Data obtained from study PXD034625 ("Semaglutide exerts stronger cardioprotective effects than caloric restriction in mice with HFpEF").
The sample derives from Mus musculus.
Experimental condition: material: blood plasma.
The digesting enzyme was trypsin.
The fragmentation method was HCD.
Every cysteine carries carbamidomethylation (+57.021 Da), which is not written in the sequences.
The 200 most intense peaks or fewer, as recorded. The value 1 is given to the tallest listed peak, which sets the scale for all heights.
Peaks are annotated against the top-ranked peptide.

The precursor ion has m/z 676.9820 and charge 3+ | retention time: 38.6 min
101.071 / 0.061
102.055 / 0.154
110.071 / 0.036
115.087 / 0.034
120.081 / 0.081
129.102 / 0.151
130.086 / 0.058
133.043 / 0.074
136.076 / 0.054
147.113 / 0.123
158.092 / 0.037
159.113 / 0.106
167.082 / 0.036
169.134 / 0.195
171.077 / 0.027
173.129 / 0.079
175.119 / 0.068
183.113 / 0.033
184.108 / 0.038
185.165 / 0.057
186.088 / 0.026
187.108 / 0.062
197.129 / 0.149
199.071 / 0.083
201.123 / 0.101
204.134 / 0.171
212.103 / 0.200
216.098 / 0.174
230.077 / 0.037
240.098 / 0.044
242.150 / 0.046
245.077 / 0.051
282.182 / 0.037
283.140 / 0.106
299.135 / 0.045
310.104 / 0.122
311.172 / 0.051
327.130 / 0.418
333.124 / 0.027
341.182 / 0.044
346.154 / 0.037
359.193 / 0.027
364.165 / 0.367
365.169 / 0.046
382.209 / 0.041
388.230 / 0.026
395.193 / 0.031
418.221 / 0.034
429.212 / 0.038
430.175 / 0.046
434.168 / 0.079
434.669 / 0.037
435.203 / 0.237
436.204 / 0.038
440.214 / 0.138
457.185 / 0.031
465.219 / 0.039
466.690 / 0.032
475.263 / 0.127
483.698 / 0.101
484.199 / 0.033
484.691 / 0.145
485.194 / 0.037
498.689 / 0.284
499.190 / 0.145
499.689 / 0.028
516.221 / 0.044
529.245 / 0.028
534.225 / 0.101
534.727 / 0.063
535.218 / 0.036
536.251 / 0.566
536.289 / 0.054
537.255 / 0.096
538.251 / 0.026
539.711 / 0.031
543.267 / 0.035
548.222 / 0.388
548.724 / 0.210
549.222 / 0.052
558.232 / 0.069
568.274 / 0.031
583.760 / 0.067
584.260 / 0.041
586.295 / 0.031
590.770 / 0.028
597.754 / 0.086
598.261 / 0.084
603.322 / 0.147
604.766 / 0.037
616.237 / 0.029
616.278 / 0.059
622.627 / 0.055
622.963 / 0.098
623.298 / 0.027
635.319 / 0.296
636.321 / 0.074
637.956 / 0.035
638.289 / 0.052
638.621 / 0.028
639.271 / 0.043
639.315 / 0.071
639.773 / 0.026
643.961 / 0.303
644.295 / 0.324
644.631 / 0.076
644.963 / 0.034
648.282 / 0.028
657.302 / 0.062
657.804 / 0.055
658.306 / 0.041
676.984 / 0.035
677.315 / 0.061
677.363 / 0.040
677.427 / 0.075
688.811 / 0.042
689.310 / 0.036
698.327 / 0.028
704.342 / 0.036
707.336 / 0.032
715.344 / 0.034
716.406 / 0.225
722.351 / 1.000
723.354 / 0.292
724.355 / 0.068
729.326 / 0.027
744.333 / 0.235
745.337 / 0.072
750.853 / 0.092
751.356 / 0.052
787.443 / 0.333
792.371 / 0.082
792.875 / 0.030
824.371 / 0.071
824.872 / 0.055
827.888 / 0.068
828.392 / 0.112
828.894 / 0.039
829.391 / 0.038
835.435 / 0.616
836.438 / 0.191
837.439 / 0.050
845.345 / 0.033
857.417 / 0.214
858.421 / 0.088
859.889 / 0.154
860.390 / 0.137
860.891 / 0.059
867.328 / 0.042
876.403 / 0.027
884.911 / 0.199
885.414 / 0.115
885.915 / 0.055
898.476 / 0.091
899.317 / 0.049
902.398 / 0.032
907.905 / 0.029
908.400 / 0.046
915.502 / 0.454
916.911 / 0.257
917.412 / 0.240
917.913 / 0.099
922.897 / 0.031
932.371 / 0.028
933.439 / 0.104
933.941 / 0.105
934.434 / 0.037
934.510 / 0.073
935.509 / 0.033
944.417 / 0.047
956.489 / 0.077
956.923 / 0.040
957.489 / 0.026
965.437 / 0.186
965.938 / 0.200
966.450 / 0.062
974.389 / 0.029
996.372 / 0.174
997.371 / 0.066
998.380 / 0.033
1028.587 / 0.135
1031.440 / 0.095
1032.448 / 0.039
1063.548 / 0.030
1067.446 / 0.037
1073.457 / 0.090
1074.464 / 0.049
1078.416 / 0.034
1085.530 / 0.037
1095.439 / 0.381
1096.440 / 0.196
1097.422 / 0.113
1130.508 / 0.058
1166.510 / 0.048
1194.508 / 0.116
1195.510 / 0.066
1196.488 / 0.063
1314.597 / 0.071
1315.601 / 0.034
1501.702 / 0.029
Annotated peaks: 147.113 y1, 204.134 y2, 364.165 y3, 435.203 y4, 536.251 y5, 635.319 y6, 722.351 y7, 835.435 y8, 418.221 y8 2+, 934.510 y9, 1085.530 y10, 543.267 y10 2+, 1314.597 y12, 707.336 y13 2+, 750.853 y14 2+, 824.371 y15 2+, 859.889 y16 2+, 916.911 y17 2+, 965.437 y18 2+, 643.961 y18 3+, 197.129 b2, 311.172 b3, 382.209 b4, 529.245 b5, 616.278 b6, 715.344 b7, 944.417 b9, 1095.439 b10, 1194.508 b11, 129.102 y1-H2O, 130.086 y1-NH3, 187.108 y2-NH3, 346.154 y3-H2O, 704.342 y7-H2O, 792.371 y15-CH4SO 2+, 827.888 y16-CH4SO 2+, 884.911 y17-CH4SO 2+, 907.905 y17-H2O 2+, 908.400 y17-NH3 2+, 933.439 y18-CH4SO 2+, 956.923 y18-NH3 2+, 1031.440 b10-CH4SO, 1078.416 b10-NH3, 1130.508 b11-CH4SO, 169.134 a2, 1067.446 a10, 1166.510 a11, 676.984 parent 3+, 158.092 int NA-CO, 173.129 int LS-CO, 183.113 int LS-H2O, 184.108 int PN-CO, 186.088 int NA, 201.123 int LS, 212.103 int PN, 230.077 int ND, 283.140 int PNA, 333.124 int NAM(ox), 359.193 int SVTA, 430.175 int PNAM(ox), 133.043 imm(C(cam)), 365.169 y3 isotope, 436.204 y4 isotope, 537.255 y5 isotope, 636.321 y6 isotope, 644.295 y18 3+ isotope, 644.631 y18 3+ 2nd isotope, 644.963 y18 3+ 3rd isotope, 677.315 parent 3+ isotope, 723.354 y7 isotope, 724.355 y7 2nd isotope, 751.356 y14 2+ isotope, 792.875 y15-CH4SO 2+ isotope, 824.872 y15 2+ isotope, 828.392 y16-CH4SO 2+ isotope, 828.894 y16-CH4SO 2+ 2nd isotope, 829.391 y16-CH4SO 2+ 3rd isotope, 836.438 y8 isotope, 837.439 y8 2nd isotope, 860.390 y16 2+ isotope, 860.891 y16 2+ 2nd isotope, 885.414 y17-CH4SO 2+ isotope, 885.915 y17-CH4SO 2+ 2nd isotope, 917.412 y17 2+ isotope, 917.913 y17 2+ 2nd isotope, 933.941 y18-CH4SO 2+ isotope, 934.434 y18-CH4SO 2+ 2nd isotope, 935.509 y9 isotope, 965.938 y18 2+ isotope, 1032.448 b10-CH4SO isotope, 1096.440 b10 isotope, 1195.510 b11 isotope, 1315.601 y12 isotope
Proposed sequence: VPNAM(ox)SVNDEVLSVTACGK with a sodium ion in place of a proton (+21.982 Da); the site is not settled (90%)
From protein: Murinoglobulin-1 (Mug1, P28665)
Position in protein: 235-253
Protein's organism: Mus musculus
Measured neutral mass: 2027.924 Da